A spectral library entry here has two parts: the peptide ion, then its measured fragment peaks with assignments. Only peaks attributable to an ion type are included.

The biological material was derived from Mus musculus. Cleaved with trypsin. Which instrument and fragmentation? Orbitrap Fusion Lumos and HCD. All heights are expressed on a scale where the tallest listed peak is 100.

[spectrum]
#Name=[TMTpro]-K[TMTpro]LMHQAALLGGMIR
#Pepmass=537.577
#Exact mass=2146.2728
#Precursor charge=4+
101.071;17% immonium Q
110.071;42% immonium H
175.119;17% y1
200.103;5% QA internal
246.091;5% GGM internal
271.177;9% y2-NH3
305.215;9% cleaved tag
359.176;6% LGGM internal
369.263;8% b1++
373.572;17% b4+++
416.258;79% b5+++
425.804;29% b2++
439.937;64% b6+++
463.617;29% b7+++
476.266;9% y4
491.325;91% b3++
533.287;70% y5
559.855;100% b4++
623.885;7% b5++
646.372;61% y6
659.403;9% b6++
694.922;9% b7++
759.456;37% y7
830.494;41% y8
901.531;33% y9
1029.589;6% y10
Confidence: 99%

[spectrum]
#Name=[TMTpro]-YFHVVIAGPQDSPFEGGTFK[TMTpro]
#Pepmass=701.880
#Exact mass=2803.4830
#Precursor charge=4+
110.071;17% immonium H
120.081;24% immonium F
217.134;33% PF-CO internal
226.119;16% PQ internal
245.129;24% PF internal
283.141;7% GPQ internal
299.698;7% y2++
305.215;7% cleaved tag
341.146;18% PQD internal
369.727;8% y4-H2O++
374.171;22% PFE internal
376.707;100% b3++
398.167;12% GPQD internal
398.238;5% y5-H2O++
426.241;89% b4++
428.176;11% PQDS internal
431.193;6% PFEG internal
451.321;100% y1
468.278;9% b1
475.775;83% b5++
532.317;36% b6++
567.836;26% b7++
584.821;8% y8-H2O++
593.826;6% y8++
596.347;62% b8++
598.389;69% y2
615.347;39% b2
699.438;17% y3
708.904;14% b10++
724.412;5% a3
738.449;9% y4-H2O
752.407;34% b3
756.459;20% y4
766.417;22% b11++
795.471;25% y5-H2O
800.927;32% b12-H2O++
809.933;28% b12++
813.481;43% y5
823.481;5% a4
851.475;31% b4
924.513;14% y6-H2O
942.523;12% y6
950.544;37% b5
1063.628;29% b6
1134.665;21% b7
1168.634;9% y8-H2O
1191.688;15% b8
Confidence: 99%

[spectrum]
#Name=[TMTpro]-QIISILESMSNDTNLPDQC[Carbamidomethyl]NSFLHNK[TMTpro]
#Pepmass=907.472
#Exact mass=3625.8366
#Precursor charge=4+
104.053;6% immonium M
110.071;16% immonium H
120.081;7% immonium F
213.087;12% PD internal
243.133;16% LE internal
305.215;19% cleaved tag
341.146;9% PDQ internal
433.273;26% b1
451.320;47% y1
546.356;53% b2
565.365;41% y2
659.439;45% b3
702.423;57% y3
717.859;16% y9-NH3++
726.371;12% y9++
728.463;63% b4-H2O
746.474;72% b4
815.506;33% y4
832.413;100% y11++
841.550;38% b5-H2O
859.558;71% b5
888.953;26% y12++
972.640;23% b6
1049.604;14% y6
1101.686;26% b7
1188.718;13% b8
Confidence: 99%

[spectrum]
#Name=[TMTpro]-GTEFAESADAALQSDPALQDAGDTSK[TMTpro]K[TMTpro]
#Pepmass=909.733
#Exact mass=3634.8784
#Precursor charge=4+
120.081;26% immonium F
159.076;16% SA internal
169.097;19% PA internal
201.087;15% AE internal
213.087;10% DP internal
242.150;16% LQ internal
258.109;14% ADA internal
274.104;36% SAD internal
284.124;9% DPA internal
305.216;12% cleaved tag
345.141;12% SADA internal
403.147;14% ESAD internal
410.241;12% PALQ internal
451.320;30% y1
536.356;23% y4++
592.327;56% b3
657.897;28% y7++
715.411;21% y8++
739.396;89% b4
770.928;10% y9-NH3++
779.444;26% y9++
810.433;100% b5
835.984;14% y10++
836.485;22% y10++ M+1
920.028;71% y12++
920.529;95% y12++ M+1
939.475;90% b6
977.545;12% y13++
1008.495;10% b7-H2O
1021.056;17% y14++
1021.557;29% y14++ M+1
1026.513;13% b7
1071.702;18% y4
1076.569;12% y15-NH3++
1079.531;10% b8-H2O
1212.569;26% b9
1243.750;15% y6
1283.614;10% b10
1284.616;13% b10 M+1
1314.796;10% y7
1354.656;17% b11
Confidence: 99%